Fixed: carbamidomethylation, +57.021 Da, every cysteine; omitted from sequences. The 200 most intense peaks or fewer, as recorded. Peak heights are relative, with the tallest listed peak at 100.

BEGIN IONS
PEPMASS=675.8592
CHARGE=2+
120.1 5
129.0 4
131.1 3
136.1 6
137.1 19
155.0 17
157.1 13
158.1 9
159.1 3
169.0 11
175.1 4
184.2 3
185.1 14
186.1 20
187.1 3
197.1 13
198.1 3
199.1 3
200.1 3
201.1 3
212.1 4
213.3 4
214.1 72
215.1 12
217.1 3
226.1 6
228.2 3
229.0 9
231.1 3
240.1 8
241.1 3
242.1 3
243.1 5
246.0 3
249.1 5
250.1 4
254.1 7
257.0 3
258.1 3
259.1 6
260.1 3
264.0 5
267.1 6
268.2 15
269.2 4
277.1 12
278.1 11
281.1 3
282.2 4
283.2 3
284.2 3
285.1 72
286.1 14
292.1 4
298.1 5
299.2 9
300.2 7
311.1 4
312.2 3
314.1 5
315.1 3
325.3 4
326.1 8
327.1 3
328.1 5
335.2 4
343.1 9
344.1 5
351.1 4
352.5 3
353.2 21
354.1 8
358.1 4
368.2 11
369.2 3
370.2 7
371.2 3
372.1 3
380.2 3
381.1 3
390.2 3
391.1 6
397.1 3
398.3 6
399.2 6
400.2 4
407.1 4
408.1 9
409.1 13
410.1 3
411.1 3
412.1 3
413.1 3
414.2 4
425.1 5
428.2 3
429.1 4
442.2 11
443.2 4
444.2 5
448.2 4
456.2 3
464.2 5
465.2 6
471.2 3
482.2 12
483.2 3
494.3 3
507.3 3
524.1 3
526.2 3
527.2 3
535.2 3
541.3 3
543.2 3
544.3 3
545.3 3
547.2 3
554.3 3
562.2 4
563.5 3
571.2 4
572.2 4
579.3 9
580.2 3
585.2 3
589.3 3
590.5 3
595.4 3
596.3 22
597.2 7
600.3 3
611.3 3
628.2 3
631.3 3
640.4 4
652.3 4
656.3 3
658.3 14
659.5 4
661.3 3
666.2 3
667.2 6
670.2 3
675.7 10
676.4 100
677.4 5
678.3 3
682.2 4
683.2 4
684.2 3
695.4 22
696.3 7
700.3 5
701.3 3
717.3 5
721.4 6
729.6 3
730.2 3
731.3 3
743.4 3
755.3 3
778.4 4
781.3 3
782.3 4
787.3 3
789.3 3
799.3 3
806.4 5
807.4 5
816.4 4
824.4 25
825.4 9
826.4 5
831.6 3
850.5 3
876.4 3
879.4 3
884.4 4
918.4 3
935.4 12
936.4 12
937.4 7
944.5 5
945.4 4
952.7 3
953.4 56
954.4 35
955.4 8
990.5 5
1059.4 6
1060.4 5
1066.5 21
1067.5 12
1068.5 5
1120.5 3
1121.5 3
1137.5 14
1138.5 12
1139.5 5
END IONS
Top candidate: VNAIEEVNNNVK[+8.0142]
Estimated confidence: firm
Mods: a heavy SILAC label on K12 | Formula: C50[13C]6H95N15[15N]2O21 | Calculated monoisotopic mass: 1349.7030 Da | Precursor mass error: +0.6 ppm | Matched intensity: 40% | Bonds covered: 10 of 11 | Protein match: ADP-ribosylation factor-binding protein GGA1 (GGA1, Q9UJY5) | Residues whose order the peaks leave open: V1-N2
Fragment matches: 137.1 is y1-H2O+, 155.0 is y1+, 186.1 is a2+, 197.1 is b2-NH3+, 214.1 is b2+, 254.1 is y2+, 267.1 is b3-H2O+, 268.2 is b3-NH3+, 285.1 is b3+, 368.2 is y3+, 369.2 is y3+ iso1, 370.2 is a4+, 380.2 is b4-H2O+, 398.3 is b4+, 465.2 is y4-NH3+, 482.2 is y4+, 483.2 is y4+ iso1, 527.2 is b5+, 596.3 is y5+, 597.2 is y5+ iso1, 656.3 is b6+, 695.4 is y6+, 696.3 is y6+ iso1, 755.3 is b7+, 806.4 is y7-H2O+, 824.4 is y7+, 825.4 is y7+ iso1, 935.4 is y8-H2O+, 936.4 is y8-NH3+, 937.4 is y8-NH3+ iso1, 953.4 is y8+, 954.4 is y8+ iso1, 1066.5 is y9+, 1067.5 is y9+ iso1, 1137.5 is y10+, 1138.5 is y10+ iso1

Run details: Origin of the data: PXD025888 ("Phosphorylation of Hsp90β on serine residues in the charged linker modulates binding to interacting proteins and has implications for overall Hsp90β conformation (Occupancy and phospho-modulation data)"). The biological source of the sample is Homo sapiens. Recorded on Orbitrap Fusion. Low-resolution MS/MS; allow 0.5 m/z on fragment masses.